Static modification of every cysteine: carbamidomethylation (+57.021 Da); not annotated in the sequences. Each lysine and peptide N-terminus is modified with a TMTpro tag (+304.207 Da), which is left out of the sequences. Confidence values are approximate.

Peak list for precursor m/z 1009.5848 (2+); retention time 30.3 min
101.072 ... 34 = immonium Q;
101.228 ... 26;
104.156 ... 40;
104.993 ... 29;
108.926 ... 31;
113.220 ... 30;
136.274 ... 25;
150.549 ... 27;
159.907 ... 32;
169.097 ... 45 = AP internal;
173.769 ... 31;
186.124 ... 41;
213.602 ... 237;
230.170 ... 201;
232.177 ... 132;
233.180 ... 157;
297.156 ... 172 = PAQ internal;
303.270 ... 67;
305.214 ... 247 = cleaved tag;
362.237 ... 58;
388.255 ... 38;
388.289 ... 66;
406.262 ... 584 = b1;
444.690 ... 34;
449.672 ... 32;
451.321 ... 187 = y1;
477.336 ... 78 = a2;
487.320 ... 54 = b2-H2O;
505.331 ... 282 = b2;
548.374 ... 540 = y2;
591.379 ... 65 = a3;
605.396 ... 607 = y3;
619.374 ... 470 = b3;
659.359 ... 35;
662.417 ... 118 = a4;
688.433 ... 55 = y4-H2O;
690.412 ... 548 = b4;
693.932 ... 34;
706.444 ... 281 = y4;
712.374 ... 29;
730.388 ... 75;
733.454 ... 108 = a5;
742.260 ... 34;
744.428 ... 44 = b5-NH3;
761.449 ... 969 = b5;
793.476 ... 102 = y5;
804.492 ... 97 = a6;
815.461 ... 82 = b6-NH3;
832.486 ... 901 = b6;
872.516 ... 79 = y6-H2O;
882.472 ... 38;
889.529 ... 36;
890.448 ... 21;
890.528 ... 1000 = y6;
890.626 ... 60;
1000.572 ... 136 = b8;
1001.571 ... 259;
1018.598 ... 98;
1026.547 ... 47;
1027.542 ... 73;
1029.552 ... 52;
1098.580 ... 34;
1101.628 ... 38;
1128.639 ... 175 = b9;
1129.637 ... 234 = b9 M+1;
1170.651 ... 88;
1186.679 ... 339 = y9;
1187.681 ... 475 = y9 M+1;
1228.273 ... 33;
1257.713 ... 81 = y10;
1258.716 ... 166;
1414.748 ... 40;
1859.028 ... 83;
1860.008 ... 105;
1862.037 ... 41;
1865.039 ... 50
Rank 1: TVNAAAPAQPSTGPK (0.99)
PTMs: only the fixed ones
Elemental formula: C76[13C]14H150N20[15N]4O27
Monoisotopic mass: 2017.1453 Da
Precursor mass error: +4.8 ppm
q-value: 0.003
Precursor neutral mass: 2017.155 Da
Residues whose order the peaks leave open: P7-A8

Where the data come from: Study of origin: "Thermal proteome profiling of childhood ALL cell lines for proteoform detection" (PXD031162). Source organism: Homo sapiens. Cells heated 3 min at 8 temperatures (41–63 °C), freeze-thaw lysis, soluble fraction digested with Lys-C/trypsin, TMTpro 16-plex labeled (two cell lines per set), HiRIEF fractionation (pI 3-10), nanoLC C18 on Q Exactive HF, DDA top5 HCD. Experimental condition: material: cells; health: childhood B cell precursor acute lymphoblastic leukemia; extract: soluble protein after heat treatment; fraction: 56. The digestion used trypsin. Measured on Q Exactive HF (HCD).